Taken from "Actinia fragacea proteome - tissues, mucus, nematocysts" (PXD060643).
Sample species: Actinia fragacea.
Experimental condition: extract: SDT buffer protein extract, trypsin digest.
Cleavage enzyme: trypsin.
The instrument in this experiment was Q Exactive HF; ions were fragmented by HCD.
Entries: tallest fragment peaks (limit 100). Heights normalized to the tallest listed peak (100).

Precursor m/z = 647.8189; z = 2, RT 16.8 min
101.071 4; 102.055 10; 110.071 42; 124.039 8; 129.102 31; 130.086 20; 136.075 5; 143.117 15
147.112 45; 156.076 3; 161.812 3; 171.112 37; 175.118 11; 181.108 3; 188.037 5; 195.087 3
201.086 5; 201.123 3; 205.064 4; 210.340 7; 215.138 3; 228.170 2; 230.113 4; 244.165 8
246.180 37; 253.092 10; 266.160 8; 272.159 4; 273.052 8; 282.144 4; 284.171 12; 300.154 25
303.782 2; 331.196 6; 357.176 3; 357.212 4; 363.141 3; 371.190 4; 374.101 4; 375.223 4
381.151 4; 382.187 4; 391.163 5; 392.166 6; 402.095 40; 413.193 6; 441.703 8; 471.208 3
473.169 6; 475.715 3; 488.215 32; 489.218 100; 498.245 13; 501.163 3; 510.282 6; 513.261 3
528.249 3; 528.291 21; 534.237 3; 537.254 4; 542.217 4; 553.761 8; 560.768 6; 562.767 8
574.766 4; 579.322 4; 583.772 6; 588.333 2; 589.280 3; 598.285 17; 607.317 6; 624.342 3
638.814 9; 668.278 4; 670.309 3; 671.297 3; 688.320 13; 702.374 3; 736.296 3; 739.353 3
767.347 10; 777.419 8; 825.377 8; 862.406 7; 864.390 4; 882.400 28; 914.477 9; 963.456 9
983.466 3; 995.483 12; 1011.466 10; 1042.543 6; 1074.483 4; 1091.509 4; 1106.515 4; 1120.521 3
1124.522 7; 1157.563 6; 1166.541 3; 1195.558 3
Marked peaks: 147.11: y1 +K, 284.17: y2 +H, 528.29: y4 +PF, 688.32: y5 +C[Carbamidomethyl], 825.38: y6 +H, 413.19: y6(2+), 882.40: y7 +G, 441.70: y7(2+), 995.48: y8 +L, 498.25: y8(2+), 1124.52: y9 +E, 562.77: y9(2+), 1195.56: y10 +A, 598.29: y10(2+), 171.11: b2 +VA, 300.15: b3 +E, 607.32: b6 +LGH, 767.35: b7 +C[Carbamidomethyl], 1011.47: b9 +PF, 574.77: b10(2+) +H, 129.10: y1-18, 130.09: y1-17, 266.16: y2-18, 510.28: y4-18, 671.30: y5-17, 1106.52: y9-18, 553.76: y9-18(2+), 589.28: y10-18(2+), 282.14: b3-18, 143.12: a2, 272.16: a3, 579.32: a6, 739.35: a7, 983.47: a9, 638.81: parent-18(2+), 195.09: internal GH, 201.09: internal AE, 371.19: internal AELG, 382.19: internal PFH, 542.22: internal HC[Carbamidomethyl]PF, 102.06: Imm-E, 110.07: Imm-H
Likeliest peptide: VAELGHC[Carbamidomethyl]PFHK
Probability correct: 0.99
Mods: carbamidomethylation on C7
Molecular formula: C58H87N17O15S
Precursor error: -4.3 ppm
Explained intensity: 52%
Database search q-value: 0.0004